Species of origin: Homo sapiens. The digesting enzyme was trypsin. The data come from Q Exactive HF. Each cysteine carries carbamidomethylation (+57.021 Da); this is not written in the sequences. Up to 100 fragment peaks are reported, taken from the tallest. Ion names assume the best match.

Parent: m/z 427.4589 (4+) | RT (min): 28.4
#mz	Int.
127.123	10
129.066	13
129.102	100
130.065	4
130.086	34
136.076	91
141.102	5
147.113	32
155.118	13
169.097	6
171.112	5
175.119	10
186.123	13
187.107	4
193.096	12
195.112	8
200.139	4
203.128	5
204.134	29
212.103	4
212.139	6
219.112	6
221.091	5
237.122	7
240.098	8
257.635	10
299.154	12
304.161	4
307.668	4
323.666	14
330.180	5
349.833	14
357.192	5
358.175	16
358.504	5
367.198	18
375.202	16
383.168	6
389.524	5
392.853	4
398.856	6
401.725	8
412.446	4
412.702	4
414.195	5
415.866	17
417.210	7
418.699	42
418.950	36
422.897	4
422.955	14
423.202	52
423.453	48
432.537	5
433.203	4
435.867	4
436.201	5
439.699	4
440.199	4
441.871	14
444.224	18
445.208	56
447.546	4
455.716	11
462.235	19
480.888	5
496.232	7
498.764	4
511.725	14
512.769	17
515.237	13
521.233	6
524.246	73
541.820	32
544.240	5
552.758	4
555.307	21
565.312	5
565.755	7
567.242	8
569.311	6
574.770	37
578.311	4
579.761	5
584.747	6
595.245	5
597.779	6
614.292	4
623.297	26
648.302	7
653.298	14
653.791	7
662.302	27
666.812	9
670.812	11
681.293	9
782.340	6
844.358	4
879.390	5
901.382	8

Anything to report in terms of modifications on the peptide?
Yes, it has an acetaldehyde adduct on the N-terminus.

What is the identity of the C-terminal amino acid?
K = lysine.

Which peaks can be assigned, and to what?
ion	m/z
y1	147.113
y2	204.134
y3	367.198
y7++	455.716
y8++	524.246
y8+++	349.833
y9++	574.770
y10++	623.297
y10+++	415.866
y11++	666.812
b1	155.118
b2	212.139
b3	375.202
b4	462.235
b11++	670.812
b11+++	447.546
y1-H2O	129.102
y1-NH3	130.086
y2-H2O	186.123
y2-NH3	187.107
y8-H2O++	515.237
y10-H2O++	614.292
b2-NH3	195.112
b3-H2O	357.192
b3-NH3	358.175
b4-H2O	444.224
b4-NH3	445.208
b10-NH3++	597.779
b11-NH3++	662.302
a1	127.123
precursor-H2O++++	422.955
precursor-NH3++++	423.202
internal GY-CO	193.096
internal GY	221.091
internal REEE	544.240
imm. Y	136.076
precursor-NH3++++ isotope	423.453

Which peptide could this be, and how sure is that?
{"[Delta:H(2)C(2)]-KGYSPTHREEEYGK": "90%"}

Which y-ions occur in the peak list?
y1, y2, y3, y7, y8, y9, y10 and y11.

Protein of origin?
Filaggrin (FLG, P20930), residues 162 to 175.